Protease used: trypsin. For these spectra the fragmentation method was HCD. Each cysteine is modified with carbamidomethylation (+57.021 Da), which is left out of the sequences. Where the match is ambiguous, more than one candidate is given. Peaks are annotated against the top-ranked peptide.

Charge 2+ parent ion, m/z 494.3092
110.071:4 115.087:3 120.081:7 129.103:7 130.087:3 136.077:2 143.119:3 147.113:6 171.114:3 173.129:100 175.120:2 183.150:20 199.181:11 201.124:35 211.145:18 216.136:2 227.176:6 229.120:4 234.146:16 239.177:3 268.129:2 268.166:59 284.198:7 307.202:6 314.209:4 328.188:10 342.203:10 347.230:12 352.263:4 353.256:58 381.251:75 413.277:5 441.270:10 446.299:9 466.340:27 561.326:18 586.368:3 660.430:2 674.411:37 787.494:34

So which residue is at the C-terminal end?
K (lysine).

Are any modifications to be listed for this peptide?
None.

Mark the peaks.
147.113 = y1+ +K | 234.146 = y2+ +S | 347.230 = y3+ +L | 446.299 = y4+ +V | 561.326 = y5+ +D | 674.411 = y6+ +L | 787.494 = y7+ +I | 201.124 = b2+ +SL | 314.209 = b3+ +I | 129.103 = y1-H2O+ | 130.087 = y1-NH3+ | 216.136 = y2-H2O+ | 173.129 = a2+ | 199.181 = internal LI-CO | 227.176 = internal LI | 229.120 = internal LD | 328.188 = internal LDV | 342.203 = internal ILD | 441.270 = internal ILDV

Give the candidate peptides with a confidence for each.
SLILDVLSK
Probability correct: 99%

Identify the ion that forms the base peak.
The ion a2+ accounts for m/z 173.129: the first 2 residues (SL), charge 1+, minus CO.

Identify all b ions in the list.
b2 and b3.